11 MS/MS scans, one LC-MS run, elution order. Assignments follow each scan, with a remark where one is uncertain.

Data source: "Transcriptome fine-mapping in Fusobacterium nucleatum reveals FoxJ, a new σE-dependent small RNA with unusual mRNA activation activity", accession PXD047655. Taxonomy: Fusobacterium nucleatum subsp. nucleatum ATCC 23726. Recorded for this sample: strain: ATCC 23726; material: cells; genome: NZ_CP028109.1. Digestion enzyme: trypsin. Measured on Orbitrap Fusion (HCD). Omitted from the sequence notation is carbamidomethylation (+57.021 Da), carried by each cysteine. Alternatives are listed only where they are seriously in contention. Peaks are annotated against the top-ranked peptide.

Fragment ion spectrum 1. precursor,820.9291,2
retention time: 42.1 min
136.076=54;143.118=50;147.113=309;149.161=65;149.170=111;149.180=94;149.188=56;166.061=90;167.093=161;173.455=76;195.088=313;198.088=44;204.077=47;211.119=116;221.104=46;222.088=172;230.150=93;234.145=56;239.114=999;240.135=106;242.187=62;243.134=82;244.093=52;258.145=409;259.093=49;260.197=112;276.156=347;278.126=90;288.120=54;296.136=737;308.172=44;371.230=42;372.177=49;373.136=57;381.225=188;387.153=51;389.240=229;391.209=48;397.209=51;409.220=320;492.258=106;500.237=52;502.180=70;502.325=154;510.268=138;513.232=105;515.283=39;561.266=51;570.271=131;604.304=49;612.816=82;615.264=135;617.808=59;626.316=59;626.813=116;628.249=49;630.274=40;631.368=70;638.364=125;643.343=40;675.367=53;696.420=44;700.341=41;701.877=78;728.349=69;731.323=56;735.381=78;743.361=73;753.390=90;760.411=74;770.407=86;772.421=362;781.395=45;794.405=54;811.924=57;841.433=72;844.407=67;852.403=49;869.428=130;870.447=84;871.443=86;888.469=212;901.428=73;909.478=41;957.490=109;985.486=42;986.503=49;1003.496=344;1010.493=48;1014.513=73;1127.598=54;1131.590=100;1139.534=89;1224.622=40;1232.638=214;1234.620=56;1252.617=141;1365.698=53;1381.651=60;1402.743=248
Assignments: 147.113 -> y1 +K; 260.197 -> y2 +I; 389.240 -> y3 +E; 675.367 -> y7; 772.421 -> y8 +P; 909.478 -> y9 +H; 700.341 -> y13++; 242.187 -> b2 +LK; 869.428 -> b7; 1252.617 -> b12; 626.813 -> b12++; 1381.651 -> b13 +E; 371.230 -> y3-H2O; 852.403 -> b7-NH3; 617.808 -> b12-H2O++; 841.433 -> a7; 1224.622 -> a12; 811.924 -> parent-H2O++
Best candidate: LKDNNFHPGASAEIK
Probability: 0.90

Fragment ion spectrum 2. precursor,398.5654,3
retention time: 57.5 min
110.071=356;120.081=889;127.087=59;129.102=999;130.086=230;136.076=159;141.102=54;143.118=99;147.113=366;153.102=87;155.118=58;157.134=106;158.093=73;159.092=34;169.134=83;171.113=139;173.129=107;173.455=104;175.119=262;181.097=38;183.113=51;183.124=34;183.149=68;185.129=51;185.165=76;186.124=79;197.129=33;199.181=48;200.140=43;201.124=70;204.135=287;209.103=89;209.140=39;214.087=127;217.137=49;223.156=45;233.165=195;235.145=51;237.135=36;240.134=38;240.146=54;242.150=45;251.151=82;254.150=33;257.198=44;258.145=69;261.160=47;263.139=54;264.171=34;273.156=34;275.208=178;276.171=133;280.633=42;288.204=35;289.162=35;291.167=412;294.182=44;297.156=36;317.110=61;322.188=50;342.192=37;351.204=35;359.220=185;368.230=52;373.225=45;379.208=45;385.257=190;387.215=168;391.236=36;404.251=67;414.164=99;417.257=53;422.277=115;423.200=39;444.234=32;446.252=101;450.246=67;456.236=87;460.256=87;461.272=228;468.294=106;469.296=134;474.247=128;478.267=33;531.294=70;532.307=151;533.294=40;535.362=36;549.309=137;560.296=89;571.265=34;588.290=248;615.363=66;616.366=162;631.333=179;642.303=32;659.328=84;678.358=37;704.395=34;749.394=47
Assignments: 147.113 -> y1 +K; 204.135 -> y2 +G; 291.167 -> y3 +S; 404.251 -> y4 +L; 461.272 -> y5 +G; 532.307 -> y6 +A; 391.236 -> b3 +KYV; 549.309 -> b5 +AS; 129.102 -> y1-H2O; 130.086 -> y1-NH3; 186.124 -> y2-H2O; 273.156 -> y3-H2O; 258.145 -> y6-NH3++; 373.225 -> b3-H2O; 531.294 -> b5-H2O; 387.215 -> b8-NH3++; 264.171 -> a2; 242.150 -> int(LAG); 136.076 -> immonium Y
Best candidate: KYVASLAGLSGK
Probability: 0.90

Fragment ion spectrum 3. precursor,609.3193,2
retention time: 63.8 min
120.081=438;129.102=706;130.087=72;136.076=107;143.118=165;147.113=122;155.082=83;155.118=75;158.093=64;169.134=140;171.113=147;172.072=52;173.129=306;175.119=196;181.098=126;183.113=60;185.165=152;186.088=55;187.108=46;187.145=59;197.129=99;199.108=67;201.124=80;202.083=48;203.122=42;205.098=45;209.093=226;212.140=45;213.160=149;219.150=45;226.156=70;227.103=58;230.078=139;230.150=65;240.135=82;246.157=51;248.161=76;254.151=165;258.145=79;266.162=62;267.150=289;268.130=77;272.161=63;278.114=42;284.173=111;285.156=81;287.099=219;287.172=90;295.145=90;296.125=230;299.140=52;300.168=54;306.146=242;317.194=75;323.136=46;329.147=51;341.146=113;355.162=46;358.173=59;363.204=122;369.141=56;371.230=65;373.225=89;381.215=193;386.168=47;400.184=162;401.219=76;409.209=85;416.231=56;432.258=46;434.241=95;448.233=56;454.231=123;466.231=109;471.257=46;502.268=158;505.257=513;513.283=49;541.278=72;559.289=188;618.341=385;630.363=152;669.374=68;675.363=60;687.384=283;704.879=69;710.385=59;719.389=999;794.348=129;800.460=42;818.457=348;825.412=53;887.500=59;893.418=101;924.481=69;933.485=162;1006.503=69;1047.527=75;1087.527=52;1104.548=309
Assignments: 175.119 -> y1 +R; 246.157 -> y2 +A; 317.194 -> y3 +A; 448.233 -> y4 +M; 505.257 -> y5 +G; 618.341 -> y6 +L; 719.389 -> y7 +T; 818.457 -> y8 +V; 933.485 -> y9 +D; 1047.527 -> y10 +N; 1104.548 -> y11 +G; 171.113 -> b2 +IG; 285.156 -> b3 +N; 400.184 -> b4 +D; 158.093 -> y1-NH3; 300.168 -> y3-NH3; 401.219 -> y8-NH3++; 1087.527 -> y11-NH3; 268.130 -> b3-NH3; 143.118 -> a2; 254.151 -> int(TLG-H2O); 272.161 -> int(TLG); 287.099 -> int(GND); 329.147 -> int(NDV); 371.230 -> int(VTLG); 386.168 -> int(GNDV)
Best candidate: IGNDVTLGMAAR
Probability: 0.99

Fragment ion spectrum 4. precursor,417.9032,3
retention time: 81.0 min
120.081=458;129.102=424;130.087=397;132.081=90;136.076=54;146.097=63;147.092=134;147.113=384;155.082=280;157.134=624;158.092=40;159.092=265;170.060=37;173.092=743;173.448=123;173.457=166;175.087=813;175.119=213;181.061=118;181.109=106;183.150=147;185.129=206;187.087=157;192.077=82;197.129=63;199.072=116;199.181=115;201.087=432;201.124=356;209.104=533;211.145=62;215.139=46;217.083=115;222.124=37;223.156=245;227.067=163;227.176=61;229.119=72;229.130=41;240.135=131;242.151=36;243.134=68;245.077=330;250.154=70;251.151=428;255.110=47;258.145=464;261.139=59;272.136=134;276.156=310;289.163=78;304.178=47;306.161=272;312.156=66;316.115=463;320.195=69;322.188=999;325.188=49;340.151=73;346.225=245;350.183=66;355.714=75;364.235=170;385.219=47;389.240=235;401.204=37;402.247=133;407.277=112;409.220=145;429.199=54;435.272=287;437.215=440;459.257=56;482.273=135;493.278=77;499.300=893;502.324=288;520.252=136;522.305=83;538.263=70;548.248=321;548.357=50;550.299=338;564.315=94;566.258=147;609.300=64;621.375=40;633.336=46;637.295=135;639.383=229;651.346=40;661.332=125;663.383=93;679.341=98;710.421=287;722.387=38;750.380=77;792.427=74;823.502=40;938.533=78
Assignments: 147.113 -> y1 +K; 276.156 -> y2 +E; 389.240 -> y3 +I; 502.324 -> y4 +L; 639.383 -> y5 +H; 320.195 -> y5++; 710.421 -> y6 +A; 355.714 -> y6++; 823.502 -> y7 +I; 938.533 -> y8 +D; 185.129 -> b2 +LA; 429.199 -> b4 +ED; 750.380 -> b7 +IAH; 129.102 -> y1-H2O; 130.087 -> y1-NH3; 258.145 -> y2-H2O; 621.375 -> y5-H2O; 157.134 -> a2; 401.204 -> a4; 722.387 -> a7; 316.115 -> int(AED); 322.188 -> int(IAH); 364.235 -> int(HLI); 435.272 -> int(IAHL); 437.215 -> int(DIAH); 493.278 -> int(HLIE)
Best candidate: LAEDIAHLIEK
Probability: 0.99

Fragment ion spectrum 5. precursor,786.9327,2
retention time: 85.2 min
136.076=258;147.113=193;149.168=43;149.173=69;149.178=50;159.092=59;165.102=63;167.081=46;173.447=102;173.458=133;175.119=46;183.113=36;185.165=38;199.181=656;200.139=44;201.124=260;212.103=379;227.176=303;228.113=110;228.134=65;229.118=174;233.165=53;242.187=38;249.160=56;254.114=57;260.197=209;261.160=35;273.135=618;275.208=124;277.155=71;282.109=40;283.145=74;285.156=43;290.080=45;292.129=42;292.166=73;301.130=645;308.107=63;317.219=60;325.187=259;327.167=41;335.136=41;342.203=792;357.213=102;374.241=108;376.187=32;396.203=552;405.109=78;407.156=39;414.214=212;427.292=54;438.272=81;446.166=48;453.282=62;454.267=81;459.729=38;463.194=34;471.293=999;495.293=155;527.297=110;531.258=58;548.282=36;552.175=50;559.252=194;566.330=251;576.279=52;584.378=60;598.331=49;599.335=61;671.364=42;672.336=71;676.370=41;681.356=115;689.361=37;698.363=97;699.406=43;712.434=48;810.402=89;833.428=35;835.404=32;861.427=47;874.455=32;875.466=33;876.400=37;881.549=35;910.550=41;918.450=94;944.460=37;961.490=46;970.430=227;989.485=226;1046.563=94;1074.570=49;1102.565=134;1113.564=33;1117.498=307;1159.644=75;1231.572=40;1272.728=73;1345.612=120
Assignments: 147.113 -> y1 +K; 260.197 -> y2 +L; 374.241 -> y3 +N; 471.293 -> y4 +P; 584.378 -> y5 +I; 712.434 -> y7 +GA; 1046.563 -> y10 +GNY; 1159.644 -> y11 +L; 1272.728 -> y12 +L; 301.130 -> b2 +HY; 414.214 -> b3 +L; 527.297 -> b4 +L; 698.363 -> b6 +GN; 861.427 -> b7 +Y; 918.450 -> b8 +G; 459.729 -> b8++; 989.485 -> b9 +A; 1102.565 -> b10 +I; 242.187 -> y2-H2O; 357.213 -> y3-NH3; 453.282 -> y4-H2O; 454.267 -> y4-NH3; 396.203 -> b3-H2O; 273.135 -> a2; 833.428 -> a7; 961.490 -> a9; 1074.570 -> a10; 200.139 -> int(NL-CO); 212.103 -> int(PN); 228.134 -> int(NL); 249.160 -> int(YL-CO); 277.155 -> int(YL); 285.156 -> int(LGN); 292.129 -> int(YGA); 325.187 -> int(IPN); 335.136 -> int(GNY); 136.076 -> immonium Y
Best candidate: HYLLGNYGAIPNLK
Probability: 0.99
Likely also present: LLDIFCEDAGYKK, charge 2, m/z 786.39; its peaks: 227.176 -> b2; 275.208 -> y2; 342.203 -> b3; 438.272 -> y3; 495.293 -> y4; 566.330 -> y5; 681.356 -> y6; 810.402 -> y7; 970.430 -> y8; 1117.498 -> y9; 1345.612 -> y11

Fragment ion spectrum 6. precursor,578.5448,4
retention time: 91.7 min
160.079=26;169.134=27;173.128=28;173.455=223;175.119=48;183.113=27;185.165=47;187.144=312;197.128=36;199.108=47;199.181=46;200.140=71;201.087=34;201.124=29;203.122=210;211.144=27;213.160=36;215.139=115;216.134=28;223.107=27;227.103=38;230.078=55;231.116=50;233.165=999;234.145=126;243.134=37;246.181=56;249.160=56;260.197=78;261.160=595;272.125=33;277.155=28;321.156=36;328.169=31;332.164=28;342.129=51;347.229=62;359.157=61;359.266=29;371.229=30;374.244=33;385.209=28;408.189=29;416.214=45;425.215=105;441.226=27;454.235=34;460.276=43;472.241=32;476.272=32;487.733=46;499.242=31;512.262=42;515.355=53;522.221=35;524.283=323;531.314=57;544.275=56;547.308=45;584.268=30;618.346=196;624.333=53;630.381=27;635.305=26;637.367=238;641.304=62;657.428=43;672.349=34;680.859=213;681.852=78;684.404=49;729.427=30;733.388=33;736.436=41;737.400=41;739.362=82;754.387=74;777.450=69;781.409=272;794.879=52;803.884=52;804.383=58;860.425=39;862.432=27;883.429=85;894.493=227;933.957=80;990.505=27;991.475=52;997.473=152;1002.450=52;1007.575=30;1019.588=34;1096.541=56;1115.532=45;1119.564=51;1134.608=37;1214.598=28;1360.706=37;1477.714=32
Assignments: 234.145 -> y2 +SK; 347.229 -> y3 +L; 476.272 -> y4 +E; 547.308 -> y5 +A; 733.388 -> y6 +W; 862.432 -> y7 +E; 991.475 -> y8 +E; 1119.564 -> y9 +K; 624.333 -> y10++ +K; 681.852 -> y11++ +D; 231.116 -> b2 +VM; 332.164 -> b3 +T; 216.134 -> y2-H2O; 794.879 -> y13-NH3++; 203.122 -> a2
Best candidate: VMTIFIENDKKEEWAELSK via the M+1 peak
Probability: 0.65
Also possible: VM(+15.99)TVFIQNDKKEEWAELSK (0.20)
The fragments do not clearly separate these candidates.
Likely also present: FGVHAELENVIVSYR, charge 3, m/z 578.31; its peaks: 175.119 -> y1; 425.215 -> y3; 441.226 -> b4; 512.262 -> b5; 524.283 -> y4; 637.367 -> y5; 641.304 -> b6; 736.436 -> y6; 754.387 -> b7; 883.429 -> b8; 997.473 -> b9; 1096.541 -> b10

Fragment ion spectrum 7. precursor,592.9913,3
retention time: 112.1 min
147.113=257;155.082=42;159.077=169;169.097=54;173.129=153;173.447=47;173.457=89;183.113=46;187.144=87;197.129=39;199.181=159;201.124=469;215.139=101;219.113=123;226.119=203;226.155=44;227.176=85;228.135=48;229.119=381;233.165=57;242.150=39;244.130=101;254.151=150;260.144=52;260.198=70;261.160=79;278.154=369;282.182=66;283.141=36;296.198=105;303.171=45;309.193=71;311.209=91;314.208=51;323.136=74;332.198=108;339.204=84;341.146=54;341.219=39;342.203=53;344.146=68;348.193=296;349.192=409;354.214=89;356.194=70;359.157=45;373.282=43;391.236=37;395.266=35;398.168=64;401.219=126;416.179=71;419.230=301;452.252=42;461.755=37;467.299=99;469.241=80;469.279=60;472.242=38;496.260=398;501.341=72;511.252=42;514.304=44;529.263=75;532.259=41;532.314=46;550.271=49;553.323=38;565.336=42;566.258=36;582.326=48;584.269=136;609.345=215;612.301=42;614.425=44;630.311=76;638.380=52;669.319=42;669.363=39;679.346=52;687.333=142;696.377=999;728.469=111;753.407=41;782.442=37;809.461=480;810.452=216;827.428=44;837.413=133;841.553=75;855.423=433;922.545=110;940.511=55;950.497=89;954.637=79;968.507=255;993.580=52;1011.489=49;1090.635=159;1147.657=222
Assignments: 147.113 -> y1 +K; 278.154 -> y2 +M; 349.192 -> y3 +A; 496.260 -> y4 +F; 609.345 -> y5 +L; 696.377 -> y6 +S; 809.461 -> y7 +I; 922.545 -> y8 +I; 993.580 -> y9 +A; 1090.635 -> y10 +P; 1147.657 -> y11 +G; 638.380 -> y12++ +K; 753.407 -> y14++ +DD; 159.077 -> b2 +GT; 630.311 -> b6; 687.333 -> b7 +G; 855.423 -> b9 +PA; 968.507 -> b10 +I; 260.144 -> y2-H2O; 679.346 -> y6-NH3; 254.151 -> b3-H2O; 612.301 -> b6-H2O; 669.319 -> b7-H2O; 837.413 -> b9-H2O; 950.497 -> b10-H2O; 827.428 -> a9; 940.511 -> a10; 155.082 -> int(GP); 169.097 -> int(PA); 173.129 -> int(IS-CO); 183.113 -> int(IS-H2O); 187.144 -> int(TL-CO); 197.129 -> int(TL-H2O); 199.181 -> int(II-CO); 201.124 -> int(IS); 215.139 -> int(TL); 219.113 -> int(FA); 226.119 -> int(GPA); 227.176 -> int(II); 229.119 -> int(LD); 233.165 -> int(LF-CO); 244.130 -> int(DK); 261.160 -> int(LF); 282.182 -> int(PAI); 296.198 -> int(IIS-H2O); 314.208 -> int(IIS); 332.198 -> int(LFA); 339.204 -> int(GPAI); 344.146 -> int(LDD); 348.193 -> int(SLF); 354.214 -> int(KGPA); 359.157 -> int(DDK); 395.266 -> int(PAII); 416.179 -> int(DDKG); 419.230 -> int(SLFA); 472.242 -> int(LDDK)
Best candidate: GTLDDKGPAIISLFAMK
Probability: 0.99

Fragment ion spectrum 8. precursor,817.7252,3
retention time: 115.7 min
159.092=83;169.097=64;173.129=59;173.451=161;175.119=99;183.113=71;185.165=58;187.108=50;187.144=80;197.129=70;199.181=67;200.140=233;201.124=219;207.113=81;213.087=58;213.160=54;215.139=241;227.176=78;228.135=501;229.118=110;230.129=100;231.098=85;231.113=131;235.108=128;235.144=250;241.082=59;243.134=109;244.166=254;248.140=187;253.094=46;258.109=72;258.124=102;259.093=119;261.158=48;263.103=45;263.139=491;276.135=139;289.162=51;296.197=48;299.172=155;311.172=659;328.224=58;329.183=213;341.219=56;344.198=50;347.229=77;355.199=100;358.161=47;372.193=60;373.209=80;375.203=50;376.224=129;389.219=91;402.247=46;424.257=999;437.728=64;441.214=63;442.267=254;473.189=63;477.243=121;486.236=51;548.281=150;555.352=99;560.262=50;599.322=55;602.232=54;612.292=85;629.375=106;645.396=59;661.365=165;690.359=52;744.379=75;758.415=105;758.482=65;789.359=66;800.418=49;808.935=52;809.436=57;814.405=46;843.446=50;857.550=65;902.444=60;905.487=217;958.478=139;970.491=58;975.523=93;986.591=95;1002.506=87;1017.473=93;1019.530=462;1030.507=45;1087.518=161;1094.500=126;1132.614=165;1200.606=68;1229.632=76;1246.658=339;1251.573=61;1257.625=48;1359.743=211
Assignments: 244.166 -> y2 +PK; 373.209 -> y3 +E; 187.108 -> y3++; 744.379 -> y6 +EEI; 843.446 -> y7 +V; 958.478 -> y8 +D; 1087.518 -> y9 +E; 1200.606 -> y10 +L; 789.359 -> b6; 902.444 -> b7 +I; 1017.473 -> b8 +D; 1251.573 -> b10 +SF; 355.199 -> y3-H2O
Best candidate: MDRKEEIDSFLEDVEEIEPK
Probability: 0.90

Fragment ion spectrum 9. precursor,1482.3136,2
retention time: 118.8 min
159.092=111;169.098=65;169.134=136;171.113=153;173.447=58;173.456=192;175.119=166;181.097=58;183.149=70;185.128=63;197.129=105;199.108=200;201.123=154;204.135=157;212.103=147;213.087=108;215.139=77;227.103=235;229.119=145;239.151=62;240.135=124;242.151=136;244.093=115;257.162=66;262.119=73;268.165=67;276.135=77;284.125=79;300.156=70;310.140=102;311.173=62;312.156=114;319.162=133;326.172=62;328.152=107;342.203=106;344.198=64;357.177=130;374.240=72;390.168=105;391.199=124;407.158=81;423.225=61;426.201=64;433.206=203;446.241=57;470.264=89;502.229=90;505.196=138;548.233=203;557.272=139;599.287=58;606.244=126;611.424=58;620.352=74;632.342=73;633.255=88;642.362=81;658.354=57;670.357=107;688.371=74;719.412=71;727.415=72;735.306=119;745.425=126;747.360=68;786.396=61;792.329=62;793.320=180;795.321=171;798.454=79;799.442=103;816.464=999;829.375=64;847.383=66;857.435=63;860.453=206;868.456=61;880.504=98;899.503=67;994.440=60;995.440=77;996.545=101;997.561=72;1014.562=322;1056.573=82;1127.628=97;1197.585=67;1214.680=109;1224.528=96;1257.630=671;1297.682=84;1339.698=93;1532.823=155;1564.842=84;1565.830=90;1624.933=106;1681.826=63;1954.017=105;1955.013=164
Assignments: 374.240 -> y3 +NIK; 719.412 -> y6 +PTF; 816.464 -> y7 +P; 1014.562 -> y9 +PT; 1214.680 -> y11 +SL; 1624.933 -> y15; 229.119 -> b2 +ID; 342.203 -> b3 +I; 470.264 -> b4 +Q; 745.425 -> b6 +KF; 860.453 -> b7 +D; 1056.573 -> b9 +PV; 1339.698 -> b12 +APD; 798.454 -> y7-H2O; 799.442 -> y7-NH3; 899.503 -> y8-H2O; 996.545 -> y9-H2O; 727.415 -> b6-H2O; 201.123 -> a2; 268.165 -> int(PVA); 284.125 -> int(APD); 310.140 -> int(PDP); 312.156 -> int(DPV); 326.172 -> int(DPI); 357.177 -> int(DIQ); 391.199 -> int(KFD); 423.225 -> int(PDPI); 557.272 -> int(PPTFN); 670.357 -> int(PPTFNI)
Best candidate: IDIQKFDPVAPDPITVSLPTPPTFNIK
Probability: 0.99

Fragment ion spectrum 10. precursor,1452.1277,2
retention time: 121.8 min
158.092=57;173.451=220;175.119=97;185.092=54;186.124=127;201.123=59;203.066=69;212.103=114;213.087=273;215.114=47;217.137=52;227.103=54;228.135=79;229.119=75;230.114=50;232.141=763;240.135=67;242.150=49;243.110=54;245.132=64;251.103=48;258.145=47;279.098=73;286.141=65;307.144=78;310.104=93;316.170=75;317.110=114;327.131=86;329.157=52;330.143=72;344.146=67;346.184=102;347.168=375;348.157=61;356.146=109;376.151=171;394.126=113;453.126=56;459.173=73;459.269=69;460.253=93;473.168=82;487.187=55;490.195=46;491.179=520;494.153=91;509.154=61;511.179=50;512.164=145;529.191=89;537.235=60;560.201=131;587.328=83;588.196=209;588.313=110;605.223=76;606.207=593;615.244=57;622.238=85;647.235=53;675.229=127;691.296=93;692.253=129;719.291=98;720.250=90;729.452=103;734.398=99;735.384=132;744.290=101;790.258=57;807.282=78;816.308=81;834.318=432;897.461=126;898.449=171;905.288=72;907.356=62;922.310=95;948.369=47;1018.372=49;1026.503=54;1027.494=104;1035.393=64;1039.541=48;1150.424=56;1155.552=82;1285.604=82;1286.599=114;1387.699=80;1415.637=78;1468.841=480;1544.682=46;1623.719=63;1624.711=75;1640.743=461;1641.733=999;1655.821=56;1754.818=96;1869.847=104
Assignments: 175.119 -> y1 +R; 232.141 -> y2 +G; 346.184 -> y3 +N; 459.269 -> y4 +I; 587.328 -> y5 +Q; 734.398 -> y6 +F; 897.461 -> y7 +Y; 1026.503 -> y8 +E; 1285.604 -> y10 +MQ; 1640.743 -> y13 +PEE; 203.066 -> b2 +SD; 317.110 -> b3 +N; 529.191 -> b5 +PD; 692.253 -> b6 +Y; 807.282 -> b7 +D; 922.310 -> b8 +D; 1035.393 -> b9 +I; 1150.424 -> b10 +D; 158.092 -> y1-NH3; 215.114 -> y2-NH3; 329.157 -> y3-NH3; 1623.719 -> y13-NH3; 511.179 -> b5-H2O; 512.164 -> b5-NH3; 675.229 -> b6-NH3; 790.258 -> b7-NH3; 905.288 -> b8-NH3; 1018.372 -> b9-NH3; 327.131 -> int(DNP); 344.146 -> int(DDI); 356.146 -> int(PEE); 376.151 -> int(PDY); 394.126 -> int(DYD); 459.173 -> int(DDID); 487.187 -> int(PEEM); 490.195 -> int(NPDY); 491.179 -> int(PDYD); 509.154 -> int(DYDD); 606.207 -> int(PDYDD); 615.244 -> int(PEEMQ); 719.291 -> int(PDYDDI); 744.290 -> int(PEEMQE); 1286.599 -> y10 isotope; 1624.711 -> y13-NH3 isotope
Best candidate: SDNPDYDDIDIPEEMQEYFQINGR
Probability: 0.99

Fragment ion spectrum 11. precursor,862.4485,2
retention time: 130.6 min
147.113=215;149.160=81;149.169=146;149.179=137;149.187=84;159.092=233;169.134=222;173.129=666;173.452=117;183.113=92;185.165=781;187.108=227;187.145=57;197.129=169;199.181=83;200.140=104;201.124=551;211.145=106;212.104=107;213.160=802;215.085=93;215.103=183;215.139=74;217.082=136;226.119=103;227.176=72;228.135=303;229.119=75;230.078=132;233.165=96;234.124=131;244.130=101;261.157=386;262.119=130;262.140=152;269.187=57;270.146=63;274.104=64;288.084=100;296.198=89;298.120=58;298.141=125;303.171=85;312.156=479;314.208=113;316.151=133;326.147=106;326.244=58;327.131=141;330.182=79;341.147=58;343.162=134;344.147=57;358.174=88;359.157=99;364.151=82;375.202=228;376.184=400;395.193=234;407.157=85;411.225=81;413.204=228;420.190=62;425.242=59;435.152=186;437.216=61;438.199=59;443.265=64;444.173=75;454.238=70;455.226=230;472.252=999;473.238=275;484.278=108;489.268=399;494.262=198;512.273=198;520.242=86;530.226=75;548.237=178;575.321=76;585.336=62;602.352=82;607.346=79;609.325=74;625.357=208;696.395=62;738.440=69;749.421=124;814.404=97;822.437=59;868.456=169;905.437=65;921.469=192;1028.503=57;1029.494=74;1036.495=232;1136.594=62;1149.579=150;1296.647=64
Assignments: 147.113 -> y1 +K; 262.140 -> y2 +D; 376.184 -> y3 +N; 489.268 -> y4 +L; 602.352 -> y5 +I; 749.421 -> y6 +F; 921.469 -> y8 +GD; 1036.495 -> y9 +D; 1149.579 -> y10 +I; 1296.647 -> y11 +F; 201.124 -> b2 +SL; 314.208 -> b3 +L; 575.321 -> b5 +NF; 244.130 -> y2-H2O; 358.174 -> y3-H2O; 359.157 -> y3-NH3; 183.113 -> b2-H2O; 296.198 -> b3-H2O; 411.225 -> b4-NH3; 173.129 -> a2; 288.084 -> int(DGD); 343.162 -> int(LND); 435.152 -> int(DGDF)
Best candidate: SLLNFIDGDFILNDK
Probability: 0.70
Also possible: SLINFIDGDFILNDK (0.30)
Mass alone cannot separate the I and L versions.
Likely also present: IVLPVDTVIASEFKNDIEFSTVDVDNIPNNK, charge 4, m/z 862.20; its peaks: 213.160 -> b2; 261.157 -> y2; 326.244 -> b3; 375.202 -> y3; 472.252 -> y4; 585.336 -> y5; 738.440 -> b7; 814.404 -> y7; 1028.503 -> y9